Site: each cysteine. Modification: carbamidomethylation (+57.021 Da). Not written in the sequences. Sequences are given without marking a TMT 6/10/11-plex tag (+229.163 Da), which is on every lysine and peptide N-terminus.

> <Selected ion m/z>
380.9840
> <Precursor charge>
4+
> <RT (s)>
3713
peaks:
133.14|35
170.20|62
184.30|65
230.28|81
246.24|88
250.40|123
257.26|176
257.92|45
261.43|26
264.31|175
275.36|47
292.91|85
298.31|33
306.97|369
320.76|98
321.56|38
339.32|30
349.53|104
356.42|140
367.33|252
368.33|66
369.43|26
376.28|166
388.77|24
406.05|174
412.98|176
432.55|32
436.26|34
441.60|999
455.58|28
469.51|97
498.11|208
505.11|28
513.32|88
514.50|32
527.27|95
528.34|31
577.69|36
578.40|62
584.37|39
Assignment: HCIALLAHK 99%
Mods: only the fixed ones; Elemental formula: C63[13C]8H119N17[15N]2O15S; Calculated monoisotopic mass: 1519.9063 Da; Share of listed intensity explained: 72%; Bonds covered: 8 of 8; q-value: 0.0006; Protein match: E3 ubiquitin-protein ligase (PAPYR_5673, A0ABQ8UGX6); Location: 1831-1839; Organism: Paratrimastix pyriformis
Fragment matches: 257.26 = y2++, 264.31 = b2++, 292.91 = y3++, 320.76 = b3++, 339.32 = a1, 349.53 = y4++, 356.42 = b4++, 367.33 = b1, 368.33 = b1 M+1, 376.28 = y1, 406.05 = y5++, 412.98 = b5++, 441.60 = y6++, 469.51 = b6++, 498.11 = y7++, 513.32 = y2, 514.50 = y2 M+1, 527.27 = b2, 528.34 = b2 M+1, 584.37 = y3

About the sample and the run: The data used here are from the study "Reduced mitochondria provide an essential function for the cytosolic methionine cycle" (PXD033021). Sample species: Paratrimastix pyriformis. The sample: material: cells; tmt channels: differential centrifugation subcellular fractions (LOPIT). Proteins were subjected to digestion with trypsin. Acquisition: CID on Orbitrap Fusion. Fragment tolerance: 0.5 m/z.